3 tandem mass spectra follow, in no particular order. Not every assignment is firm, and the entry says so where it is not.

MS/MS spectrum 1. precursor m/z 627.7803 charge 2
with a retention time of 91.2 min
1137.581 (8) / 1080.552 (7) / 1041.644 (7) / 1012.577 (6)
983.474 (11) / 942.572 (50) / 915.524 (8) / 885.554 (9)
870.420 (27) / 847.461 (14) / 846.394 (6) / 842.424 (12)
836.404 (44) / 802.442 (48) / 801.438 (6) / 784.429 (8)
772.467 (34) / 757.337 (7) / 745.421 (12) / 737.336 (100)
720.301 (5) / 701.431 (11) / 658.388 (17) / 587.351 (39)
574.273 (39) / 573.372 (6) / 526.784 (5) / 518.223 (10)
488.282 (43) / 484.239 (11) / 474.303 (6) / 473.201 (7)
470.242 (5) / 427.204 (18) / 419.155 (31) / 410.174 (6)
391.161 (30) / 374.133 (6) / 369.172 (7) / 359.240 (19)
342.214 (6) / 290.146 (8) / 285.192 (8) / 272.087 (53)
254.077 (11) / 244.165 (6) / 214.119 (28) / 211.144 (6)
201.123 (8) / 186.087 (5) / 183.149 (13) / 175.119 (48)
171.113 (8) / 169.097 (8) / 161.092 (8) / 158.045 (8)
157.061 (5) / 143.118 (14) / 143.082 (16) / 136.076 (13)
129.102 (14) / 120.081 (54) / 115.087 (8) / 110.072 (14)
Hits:
1. [+27.9949]-ENFVYFHDR (confidence 0.90)
Chemical formula: C58H75N15O17
Matched intensity: 45%
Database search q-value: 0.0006
Labelled peaks: 110.072 (immonium H); 120.081 (immonium F); 136.076 (immonium Y); 158.045 (b1); 175.119 (y1); 254.077 (b2-H2O); 272.087 (b2); 290.146 (y2); 369.172 (y5(2+)); 391.161 (a3); 410.174 (y3-NH3); 419.155 (b3); 427.204 (y3); 518.223 (b4); 574.273 (y4); 737.336 (y5); 836.404 (y6); 983.474 (y7)

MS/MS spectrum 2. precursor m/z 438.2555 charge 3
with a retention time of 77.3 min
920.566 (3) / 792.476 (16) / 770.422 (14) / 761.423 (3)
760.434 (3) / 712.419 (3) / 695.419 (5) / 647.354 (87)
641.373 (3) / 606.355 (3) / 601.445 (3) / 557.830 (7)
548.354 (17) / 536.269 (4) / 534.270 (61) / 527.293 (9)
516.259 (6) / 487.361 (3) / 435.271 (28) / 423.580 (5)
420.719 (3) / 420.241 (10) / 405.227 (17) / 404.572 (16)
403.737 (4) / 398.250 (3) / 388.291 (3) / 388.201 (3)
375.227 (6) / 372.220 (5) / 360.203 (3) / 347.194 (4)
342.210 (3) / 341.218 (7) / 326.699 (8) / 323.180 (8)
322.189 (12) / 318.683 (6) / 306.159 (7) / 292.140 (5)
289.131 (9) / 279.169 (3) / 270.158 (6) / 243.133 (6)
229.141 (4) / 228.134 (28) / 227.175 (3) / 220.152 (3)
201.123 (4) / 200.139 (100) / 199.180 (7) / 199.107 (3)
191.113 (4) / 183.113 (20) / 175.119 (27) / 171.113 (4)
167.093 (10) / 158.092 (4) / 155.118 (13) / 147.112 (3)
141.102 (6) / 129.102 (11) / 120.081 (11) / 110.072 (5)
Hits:
1. TPH[+57.0215]KPFLLFR (confidence 0.80)
2. TPHK[+57.0215]PFLLFR (confidence 0.10)
Too few site-determining ions to place the modification firmly.
Labelled peaks under the best match: 110.072 (immonium H); 120.081 (immonium F); 158.092 (y1-NH3); 171.113 (a2); 175.119 (y1); 199.107 (b2); 322.189 (y2); 372.220 (y8(3+)); 404.572 (y9(3+)); 435.271 (y3); 548.354 (y4); 557.830 (y8(2+)); 606.355 (y9(2+)); 695.419 (y5); 792.476 (y6); 920.566 (y7)

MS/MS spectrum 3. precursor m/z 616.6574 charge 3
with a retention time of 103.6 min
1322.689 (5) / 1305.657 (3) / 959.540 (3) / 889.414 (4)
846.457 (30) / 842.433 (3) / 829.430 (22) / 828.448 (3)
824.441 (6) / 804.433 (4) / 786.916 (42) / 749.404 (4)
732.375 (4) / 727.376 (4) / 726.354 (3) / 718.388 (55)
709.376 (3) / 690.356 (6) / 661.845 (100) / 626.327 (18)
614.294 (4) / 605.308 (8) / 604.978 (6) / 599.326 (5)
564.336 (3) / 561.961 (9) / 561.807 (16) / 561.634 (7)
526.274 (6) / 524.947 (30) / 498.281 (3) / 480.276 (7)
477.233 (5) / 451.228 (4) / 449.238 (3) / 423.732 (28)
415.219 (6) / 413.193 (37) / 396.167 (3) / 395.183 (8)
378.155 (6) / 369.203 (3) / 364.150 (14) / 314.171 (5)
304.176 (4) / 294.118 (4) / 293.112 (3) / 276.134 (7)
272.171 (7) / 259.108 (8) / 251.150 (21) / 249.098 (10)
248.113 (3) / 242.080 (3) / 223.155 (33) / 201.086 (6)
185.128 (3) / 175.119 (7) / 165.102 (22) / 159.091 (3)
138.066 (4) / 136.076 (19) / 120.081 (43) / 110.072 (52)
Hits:
1. FQHIAEYLPSYARPR (confidence 0.99)
Chemical formula: C86H126N24O22
Matched intensity: 84%
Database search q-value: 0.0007
Labelled peaks: 110.072 (immonium H); 120.081 (immonium F); 136.076 (immonium Y); 175.119 (y1); 185.128 (int. IA); 201.086 (int. AE); 223.155 (int. HI-CO); 251.150 (int. HI); 259.108 (b2-NH3); 272.171 (y2); 276.134 (b2); 293.112 (int. EY); 314.171 (int. IAE); 364.150 (int. AEY); 395.183 (b3-H2O); 396.167 (b3-NH3); 413.193 (b3); 415.219 (y7-NH3(2+)); 423.732 (y7(2+)); 451.228 (int. HIAE); 477.233 (int. IAEY); 480.276 (y8(2+)); 498.281 (a4); 524.947 (y13(3+)); 526.274 (b4); 561.807 (y9(2+)); 626.327 (y10(2+)); 661.845 (y11(2+)); 709.376 (y12-H2O(2+)); 718.388 (y12(2+)); 726.354 (b6); 732.375 (y6-NH3); 749.404 (y6); 786.916 (y13(2+)); 828.448 (y7-H2O); 829.430 (y7-NH3); 842.433 (y14-NH3(2+)); 846.457 (y7); 889.414 (b7); 959.540 (y8); 1305.657 (y11-NH3); 1322.689 (y11)

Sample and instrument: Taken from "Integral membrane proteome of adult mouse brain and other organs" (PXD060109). In terms of species, the sample is from Mus musculus. Experimental condition: genotype: wild type; material: kidney; extract: integral membrane fraction (carbonate-extracted); time: adult. Proteins were digested with trypsin.